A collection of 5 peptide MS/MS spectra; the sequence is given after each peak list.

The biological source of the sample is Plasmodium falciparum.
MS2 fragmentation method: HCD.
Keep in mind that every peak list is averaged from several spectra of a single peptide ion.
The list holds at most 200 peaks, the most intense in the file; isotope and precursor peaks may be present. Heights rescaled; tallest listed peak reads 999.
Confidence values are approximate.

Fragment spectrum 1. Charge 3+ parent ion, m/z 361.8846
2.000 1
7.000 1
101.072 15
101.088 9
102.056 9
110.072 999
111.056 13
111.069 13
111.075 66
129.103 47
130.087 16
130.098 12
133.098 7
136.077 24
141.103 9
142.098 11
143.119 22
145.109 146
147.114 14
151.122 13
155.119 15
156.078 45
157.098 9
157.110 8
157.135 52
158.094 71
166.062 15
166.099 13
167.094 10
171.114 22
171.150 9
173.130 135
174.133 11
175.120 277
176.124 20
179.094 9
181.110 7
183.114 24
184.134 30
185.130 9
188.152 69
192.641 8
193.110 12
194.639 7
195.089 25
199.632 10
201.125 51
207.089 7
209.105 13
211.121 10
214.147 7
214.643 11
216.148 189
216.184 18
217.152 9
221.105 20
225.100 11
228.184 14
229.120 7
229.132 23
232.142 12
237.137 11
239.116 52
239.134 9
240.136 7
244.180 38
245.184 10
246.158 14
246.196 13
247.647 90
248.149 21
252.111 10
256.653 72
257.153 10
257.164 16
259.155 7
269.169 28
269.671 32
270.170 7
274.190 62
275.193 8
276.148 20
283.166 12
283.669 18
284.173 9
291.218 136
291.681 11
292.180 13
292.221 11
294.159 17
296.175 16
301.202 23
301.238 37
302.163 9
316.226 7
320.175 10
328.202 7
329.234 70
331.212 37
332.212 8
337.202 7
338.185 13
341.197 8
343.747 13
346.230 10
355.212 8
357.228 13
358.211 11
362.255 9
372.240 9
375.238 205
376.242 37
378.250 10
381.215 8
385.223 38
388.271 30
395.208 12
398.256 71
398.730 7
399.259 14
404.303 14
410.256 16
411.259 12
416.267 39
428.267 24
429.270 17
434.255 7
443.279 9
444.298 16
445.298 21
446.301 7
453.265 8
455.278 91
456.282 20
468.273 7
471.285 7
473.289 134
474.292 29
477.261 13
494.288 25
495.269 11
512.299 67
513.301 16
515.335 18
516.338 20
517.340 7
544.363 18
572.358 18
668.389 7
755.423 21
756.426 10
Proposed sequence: [iTRAQ4plex]-AISGVHTVR (99%)
Molecular formula: C44[13C]3H82N15[15N]O13; Matched intensity: 69%
What each peak is:
mz,ion
175.12,y1
274.19,y2
375.24,y3
512.30,y4
256.65,y4++
668.39,y6
755.42,y7
216.15,b1
329.23,b2
416.27,b3
473.29,b4
572.36,b5
355.21,b6++
157.11,y1-H2O
158.09,y1-NH3
257.16,y2-NH3
357.23,y3-H2O
358.21,y3-NH3
494.29,y4-H2O
495.27,y4-NH3
247.65,y4-H2O++
398.26,b3-H2O
188.15,a1
301.24,a2
388.27,a3
445.30,a4
544.36,a5
129.10,int(GV-CO)
157.10,int(GV)
173.13,int(IS-CO)
183.11,int(IS-H2O)
201.13,int(IS)
211.12,int(HT-CO)
221.11,int(HT-H2O)
237.14,int(VH)
239.12,int(HT)
294.16,int(GVH)
320.18,int(VHT-H2O)
338.19,int(VHT)
395.21,int(GVHT)
110.07,imm H
145.11,intact tag
111.08,imm H isotope
174.13,int(IS-CO) isotope
176.12,y1 isotope
217.15,b1 isotope
248.15,y4-H2O++ isotope
257.15,y4++ isotope
275.19,y2 isotope
376.24,y3 isotope
399.26,b3-H2O isotope
446.30,a4 isotope
474.29,b4 isotope
513.30,y4 isotope
756.43,y7 isotope

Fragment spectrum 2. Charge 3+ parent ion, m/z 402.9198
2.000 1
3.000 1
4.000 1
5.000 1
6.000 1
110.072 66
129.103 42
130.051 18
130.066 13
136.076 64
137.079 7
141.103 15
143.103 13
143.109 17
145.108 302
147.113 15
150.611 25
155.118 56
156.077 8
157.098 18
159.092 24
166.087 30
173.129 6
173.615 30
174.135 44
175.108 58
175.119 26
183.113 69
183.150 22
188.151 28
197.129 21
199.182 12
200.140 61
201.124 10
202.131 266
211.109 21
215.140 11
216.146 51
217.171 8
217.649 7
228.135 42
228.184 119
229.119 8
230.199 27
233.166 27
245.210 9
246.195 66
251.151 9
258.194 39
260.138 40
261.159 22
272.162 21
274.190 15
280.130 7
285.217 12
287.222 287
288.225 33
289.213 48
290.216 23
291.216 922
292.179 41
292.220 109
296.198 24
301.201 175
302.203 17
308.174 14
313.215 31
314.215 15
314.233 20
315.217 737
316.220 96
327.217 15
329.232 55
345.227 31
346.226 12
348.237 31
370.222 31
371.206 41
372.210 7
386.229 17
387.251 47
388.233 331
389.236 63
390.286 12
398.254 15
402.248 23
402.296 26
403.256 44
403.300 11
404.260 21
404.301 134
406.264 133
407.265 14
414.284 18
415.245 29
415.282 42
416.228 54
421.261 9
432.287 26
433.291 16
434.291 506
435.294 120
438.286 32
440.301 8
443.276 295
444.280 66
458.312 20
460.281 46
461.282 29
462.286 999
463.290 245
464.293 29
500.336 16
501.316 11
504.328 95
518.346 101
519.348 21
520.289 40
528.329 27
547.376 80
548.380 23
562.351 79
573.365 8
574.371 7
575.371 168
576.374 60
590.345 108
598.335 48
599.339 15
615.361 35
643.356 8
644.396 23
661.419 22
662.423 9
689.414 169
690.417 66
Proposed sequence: [iTRAQ4plex]-GLFLNINK[iTRAQ4plex] (99%)
Molecular formula: C51[13C]6H95N13[15N]2O13; Matched intensity: 64%
What each peak is:
mz,ion
291.22,y1
518.35,y3
202.13,b1
315.22,b2
462.29,b3
575.37,b4
689.41,b5
274.19,y1-NH3
387.25,y2-H2O
388.23,y2-NH3
500.34,y3-H2O
501.32,y3-NH3
615.36,y4-NH3
174.14,a1
287.22,a2
434.29,a3
547.38,a4
661.42,a5
200.14,int(LN-CO)
228.14,int(LN)
233.17,int(LF-CO)
261.16,int(LF)
145.11,intact tag
288.23,a2 isotope
292.22,y1 isotope
316.22,b2 isotope
389.24,y2-NH3 isotope
435.29,a3 isotope
463.29,b3 isotope
464.29,b3 2nd isotope
519.35,y3 isotope
548.38,a4 isotope
576.37,b4 isotope
662.42,a5 isotope
690.42,b5 isotope

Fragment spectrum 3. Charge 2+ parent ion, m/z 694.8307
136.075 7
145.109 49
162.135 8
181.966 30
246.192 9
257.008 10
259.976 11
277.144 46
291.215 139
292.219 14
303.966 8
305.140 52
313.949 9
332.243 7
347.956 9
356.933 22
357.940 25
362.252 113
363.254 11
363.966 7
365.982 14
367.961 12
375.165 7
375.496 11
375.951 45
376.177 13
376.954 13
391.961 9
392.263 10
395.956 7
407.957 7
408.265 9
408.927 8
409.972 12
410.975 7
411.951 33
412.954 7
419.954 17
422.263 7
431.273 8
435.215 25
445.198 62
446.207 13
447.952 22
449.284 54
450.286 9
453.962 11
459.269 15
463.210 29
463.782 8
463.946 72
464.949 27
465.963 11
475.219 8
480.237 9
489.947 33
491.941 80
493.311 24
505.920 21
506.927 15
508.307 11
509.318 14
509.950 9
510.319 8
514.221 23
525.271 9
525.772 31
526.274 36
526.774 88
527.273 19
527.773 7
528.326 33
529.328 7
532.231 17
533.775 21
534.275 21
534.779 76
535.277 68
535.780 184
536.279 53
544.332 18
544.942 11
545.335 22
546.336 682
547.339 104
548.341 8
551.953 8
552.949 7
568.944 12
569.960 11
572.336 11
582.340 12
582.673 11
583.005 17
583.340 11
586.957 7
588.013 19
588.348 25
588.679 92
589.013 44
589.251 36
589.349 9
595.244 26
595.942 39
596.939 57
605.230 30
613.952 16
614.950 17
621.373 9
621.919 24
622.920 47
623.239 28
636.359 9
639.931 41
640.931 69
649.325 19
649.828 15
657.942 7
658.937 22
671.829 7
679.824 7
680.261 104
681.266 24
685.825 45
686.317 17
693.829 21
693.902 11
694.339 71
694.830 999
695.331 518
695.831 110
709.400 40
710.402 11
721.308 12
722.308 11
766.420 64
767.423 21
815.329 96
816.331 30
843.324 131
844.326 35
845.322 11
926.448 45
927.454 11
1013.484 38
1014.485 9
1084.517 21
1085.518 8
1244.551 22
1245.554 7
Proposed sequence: [iTRAQ4plex]-C[Carbamidomethyl]ASC[Carbamidomethyl]GYPSAK[iTRAQ4plex] (99%)
Molecular formula: C52[13C]6H93N15[15N]2O18S2; Matched intensity: 62%
What each peak is:
mz,ion
291.22,y1
362.25,y2
449.28,y3
546.34,y4
709.40,y5
766.42,y6
926.45,y7
1013.48,y8
1084.52,y9
305.14,b1
376.18,b2
463.21,b3
623.24,b4
680.26,b5
843.32,b6
431.27,y3-H2O
528.33,y4-H2O
445.20,b3-H2O
605.23,b4-H2O
277.14,a1
435.22,a3
595.24,a4
815.33,a6
685.83,precursor-H2O++
686.32,precursor-NH3++
694.83,precursor++
136.08,imm Y
145.11,intact tag
292.22,y1 isotope
363.25,y2 isotope
446.21,b3-H2O isotope
450.29,y3 isotope
529.33,y4-H2O isotope
547.34,y4 isotope
548.34,y4 2nd isotope
681.27,b5 isotope
695.33,precursor++ isotope
695.83,precursor++ 2nd isotope
710.40,y5 isotope
767.42,y6 isotope
816.33,a6 isotope
844.33,b6 isotope
845.32,b6 2nd isotope
927.45,y7 isotope
1014.49,y8 isotope
1085.52,y9 isotope

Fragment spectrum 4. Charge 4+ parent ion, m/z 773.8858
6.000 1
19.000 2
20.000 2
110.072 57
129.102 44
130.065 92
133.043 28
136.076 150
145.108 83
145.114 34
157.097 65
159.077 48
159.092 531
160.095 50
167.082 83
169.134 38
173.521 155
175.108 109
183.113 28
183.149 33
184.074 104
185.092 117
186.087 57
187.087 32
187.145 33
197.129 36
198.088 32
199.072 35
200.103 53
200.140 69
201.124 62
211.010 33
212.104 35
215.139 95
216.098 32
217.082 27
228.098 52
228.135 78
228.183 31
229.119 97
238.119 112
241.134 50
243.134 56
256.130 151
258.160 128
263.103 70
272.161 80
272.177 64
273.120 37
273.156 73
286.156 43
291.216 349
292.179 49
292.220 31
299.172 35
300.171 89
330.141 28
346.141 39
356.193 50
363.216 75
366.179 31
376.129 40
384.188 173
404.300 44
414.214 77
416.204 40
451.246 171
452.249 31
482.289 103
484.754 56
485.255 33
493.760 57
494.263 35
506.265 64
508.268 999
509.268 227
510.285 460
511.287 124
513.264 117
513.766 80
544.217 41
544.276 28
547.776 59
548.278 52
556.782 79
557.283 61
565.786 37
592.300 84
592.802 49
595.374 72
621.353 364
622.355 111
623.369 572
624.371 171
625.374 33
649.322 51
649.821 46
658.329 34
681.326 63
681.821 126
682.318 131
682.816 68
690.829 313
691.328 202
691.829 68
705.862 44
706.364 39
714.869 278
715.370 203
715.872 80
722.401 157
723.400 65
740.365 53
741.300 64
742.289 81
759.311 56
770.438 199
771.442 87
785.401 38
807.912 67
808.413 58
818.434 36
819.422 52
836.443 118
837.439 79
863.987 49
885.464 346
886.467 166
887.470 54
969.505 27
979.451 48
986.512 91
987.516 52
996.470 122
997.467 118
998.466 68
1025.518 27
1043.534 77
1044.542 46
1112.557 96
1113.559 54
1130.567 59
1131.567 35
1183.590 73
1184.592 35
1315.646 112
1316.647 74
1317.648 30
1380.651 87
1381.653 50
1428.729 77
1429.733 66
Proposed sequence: [iTRAQ4plex]-FAFIFDTGSANLWVPSAQC[Carbamidomethyl]NTIGC[Carbamidomethyl]K[iTRAQ4plex] (99%)
Molecular formula: C134[13C]6H210N34[15N]2O39S2; Matched intensity: 69%; Protein match: Plasmepsin I (PMI, Q7KQM4)
What each peak is:
mz,ion
291.22,y1
451.25,y2
508.27,y3
621.35,y4
722.40,y5
836.44,y6
996.47,y7
292.18,b1
363.22,b2
510.29,b3
623.37,b4
770.44,b5
885.46,b6
986.51,b7
1043.53,b8
1130.57,b9
1315.65,b11
1428.73,b12
818.43,y6-H2O
819.42,y6-NH3
979.45,y7-NH3
681.33,y11-H2O++
681.82,y11-NH3++
1112.56,b9-H2O
1183.59,b10-H2O
482.29,a3
595.37,a4
157.10,int(PS-CO)
159.08,int(TG)
167.08,int(PS-H2O)
169.13,int(VP-CO)
185.09,int(PS)
186.09,int(AN)
187.15,int(TI-CO)
197.13,int(VP)
198.09,int(NT-H2O)
199.07,int(DT-H2O)
200.10,int(AQ)
200.14,int(NL-CO)
215.14,int(TI)
216.10,int(NT)
217.08,int(DT)
228.14,int(NL)
238.12,int(PSA-H2O)
256.13,int(PSA)
258.16,int(WV-CO)
263.10,int(FD)
272.16,int(TIG)
272.18,int(LW-CO)
273.12,int(SAN)
286.16,int(WV)
299.17,int(ANL)
300.17,int(LW)
330.14,int(GSAN)
376.13,int(C[Carbamidomethyl]NT)
384.19,int(PSAQ)
414.21,int(NLW)
485.26,int(ANLW)
544.22,int(PSAQC[Carbamidomethyl])
133.04,imm C(cam)
159.09,imm W
145.11,intact tag
160.10,imm W isotope
292.22,y1 isotope
452.25,y2 isotope
509.27,y3 isotope
511.29,b3 isotope
622.36,y4 isotope
624.37,b4 isotope
625.37,b4 2nd isotope
682.32,y11-NH3++ isotope
682.82,y11-NH3++ 2nd isotope
723.40,y5 isotope
771.44,b5 isotope
837.44,y6 isotope
886.47,b6 isotope
887.47,b6 2nd isotope
987.52,b7 isotope
997.47,y7 isotope
998.47,y7 2nd isotope
1044.54,b8 isotope
1113.56,b9-H2O isotope
1131.57,b9 isotope
1184.59,b10-H2O isotope
1316.65,b11 isotope
1317.65,b11 2nd isotope
1429.73,b12 isotope

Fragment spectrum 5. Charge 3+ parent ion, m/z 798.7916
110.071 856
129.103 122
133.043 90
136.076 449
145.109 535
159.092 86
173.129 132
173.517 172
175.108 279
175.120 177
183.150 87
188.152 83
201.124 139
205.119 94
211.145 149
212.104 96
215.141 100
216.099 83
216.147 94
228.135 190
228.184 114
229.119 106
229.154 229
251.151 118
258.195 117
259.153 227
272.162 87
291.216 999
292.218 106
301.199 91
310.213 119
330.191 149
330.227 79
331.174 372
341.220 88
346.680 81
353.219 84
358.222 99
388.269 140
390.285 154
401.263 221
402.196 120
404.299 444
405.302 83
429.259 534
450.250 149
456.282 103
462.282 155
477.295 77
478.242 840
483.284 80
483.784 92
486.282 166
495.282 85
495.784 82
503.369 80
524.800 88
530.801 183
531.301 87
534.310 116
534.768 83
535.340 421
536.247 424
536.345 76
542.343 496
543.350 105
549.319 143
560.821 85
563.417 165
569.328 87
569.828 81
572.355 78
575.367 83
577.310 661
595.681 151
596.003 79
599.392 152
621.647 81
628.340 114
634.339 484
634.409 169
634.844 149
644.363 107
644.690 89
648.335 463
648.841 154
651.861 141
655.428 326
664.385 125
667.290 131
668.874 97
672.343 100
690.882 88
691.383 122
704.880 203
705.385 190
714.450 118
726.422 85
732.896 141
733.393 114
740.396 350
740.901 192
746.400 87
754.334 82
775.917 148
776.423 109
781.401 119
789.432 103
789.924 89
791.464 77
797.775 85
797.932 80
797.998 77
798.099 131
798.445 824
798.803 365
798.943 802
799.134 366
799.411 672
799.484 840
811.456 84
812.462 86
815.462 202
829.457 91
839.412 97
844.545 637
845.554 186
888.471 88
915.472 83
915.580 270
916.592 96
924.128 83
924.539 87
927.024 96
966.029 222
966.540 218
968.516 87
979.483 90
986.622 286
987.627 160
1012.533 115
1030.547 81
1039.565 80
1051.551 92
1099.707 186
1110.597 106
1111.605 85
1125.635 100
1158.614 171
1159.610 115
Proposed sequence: [iTRAQ4plex]-ANVILC[Carbamidomethyl]SQQHLAAPLVMLK[iTRAQ4plex] (99%)
Molecular formula: C101[13C]6H184N28[15N]2O27S2; Matched intensity: 40%
What each peak is:
mz,ion
291.22,y1
404.30,y2
535.34,y3
634.41,y4
844.55,y6
915.58,y7
986.62,y8
1099.71,y9
927.02,y15++
216.15,b1
330.19,b2
429.26,b3
542.34,b4
655.43,b5
815.46,b6
1030.55,b8
1158.61,b9
648.34,b10++
704.88,b11++
740.40,b12++
775.92,b13++
1012.53,b8-H2O
188.15,a1
401.26,a3
798.80,precursor+++
310.21,int(PLV)
353.22,int(LAAP)
450.25,int(QHLA)
486.28,int(VILC[Carbamidomethyl])
110.07,imm H
133.04,imm C(cam)
145.11,intact tag
292.22,y1 isotope
405.30,y2 isotope
536.35,y3 isotope
543.35,b4 isotope
648.84,b10++ isotope
705.39,b11++ isotope
740.90,b12++ isotope
776.42,b13++ isotope
799.13,precursor+++ isotope
845.55,y6 isotope
916.59,y7 isotope
987.63,y8 isotope
1159.61,b9 isotope